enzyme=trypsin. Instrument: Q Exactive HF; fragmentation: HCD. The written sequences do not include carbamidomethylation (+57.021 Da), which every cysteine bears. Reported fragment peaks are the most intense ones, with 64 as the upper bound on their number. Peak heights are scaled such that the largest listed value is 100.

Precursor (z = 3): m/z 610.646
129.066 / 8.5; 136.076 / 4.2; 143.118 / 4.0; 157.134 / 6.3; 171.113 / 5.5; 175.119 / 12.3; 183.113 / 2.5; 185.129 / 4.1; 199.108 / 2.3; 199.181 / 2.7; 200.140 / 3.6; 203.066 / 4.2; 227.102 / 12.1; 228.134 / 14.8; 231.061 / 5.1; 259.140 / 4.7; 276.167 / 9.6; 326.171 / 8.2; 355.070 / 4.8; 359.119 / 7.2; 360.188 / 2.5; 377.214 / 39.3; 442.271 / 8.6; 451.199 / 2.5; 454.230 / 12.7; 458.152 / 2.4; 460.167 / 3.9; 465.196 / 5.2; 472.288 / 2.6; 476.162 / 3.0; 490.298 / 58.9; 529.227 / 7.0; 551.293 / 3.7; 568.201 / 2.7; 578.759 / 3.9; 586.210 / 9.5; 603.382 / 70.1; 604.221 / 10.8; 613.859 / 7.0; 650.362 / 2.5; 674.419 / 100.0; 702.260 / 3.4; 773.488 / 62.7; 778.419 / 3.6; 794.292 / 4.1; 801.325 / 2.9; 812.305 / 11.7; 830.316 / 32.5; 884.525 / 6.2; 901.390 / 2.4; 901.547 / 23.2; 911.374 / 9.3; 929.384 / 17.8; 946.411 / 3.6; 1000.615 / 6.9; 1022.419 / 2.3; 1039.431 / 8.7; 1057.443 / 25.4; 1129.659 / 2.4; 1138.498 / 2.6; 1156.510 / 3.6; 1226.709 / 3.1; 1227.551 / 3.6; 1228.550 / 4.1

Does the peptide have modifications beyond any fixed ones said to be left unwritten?
Yes, deamidation on N3.

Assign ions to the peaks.
| m/z | ion |
|---|---|
| 129.066 | b2+ |
| 143.118 | int(VA-CO) |
| 157.134 | int(AL-CO) |
| 171.113 | int(VA) |
| 175.119 | y1+ |
| 185.129 | int(AL) |
| 199.108 | int(PE-CO) |
| 200.140 | int(VQ-CO) |
| 203.066 | int(N[Deamidated]D-CO) |
| 227.102 | int(PE) |
| 228.134 | int(VQ) |
| 231.061 | int(N[Deamidated]D) |
| 259.140 | y2-NH3+ |
| 276.167 | y2+ |
| 326.171 | int(PEV) |
| 359.119 | b4+ |
| 360.188 | y3-NH3+ |
| 377.214 | y3+ |
| 442.271 | y8-H2O++ |
| 454.230 | int(PEVQ) |
| 460.167 | b5+ |
| 472.288 | y4-H2O+ |
| 490.298 | y4+ |
| 586.210 | b7-H2O+ |
| 603.382 | y5+ |
| 604.221 | b7+ |
| 613.859 | y11++ |
| 674.419 | y6+ |
| 773.488 | y7+ |
| 812.305 | b9-H2O+ |
| 830.316 | b9+ |
| 884.525 | y8-NH3+ |
| 901.390 | a10+ |
| 901.547 | y8+ |
| 911.374 | b10-H2O+ |
| 929.384 | b10+ |
| 1000.615 | y9+ |
| 1039.431 | b11-H2O+ |
| 1057.443 | b11+ |
| 1129.659 | y10+ |
| 1138.498 | b12-H2O+ |
| 1156.510 | b12+ |
| 1226.709 | y11+ |
| 1227.551 | b13+ |
| 1228.550 | b13+ isotope |

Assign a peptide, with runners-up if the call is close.
GAN[Deamidated]DTGSPEVQVALLTTR [high, 98%]

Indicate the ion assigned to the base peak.
For m/z 674.419, the assignment is y6+: the last 6 residues (ALLTTR), charge 1+.

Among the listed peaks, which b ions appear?
b2, b4, b5, b7, b9, b10, b11, b12 and b13.

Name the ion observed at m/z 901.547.
The m/z 901.547 peak is y8+, meaning the last 8 residues (QVALLTTR), charge 1+.

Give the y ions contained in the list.
y1, y2, y3, y4, y5, y6, y7, y8, y9, y10 and y11.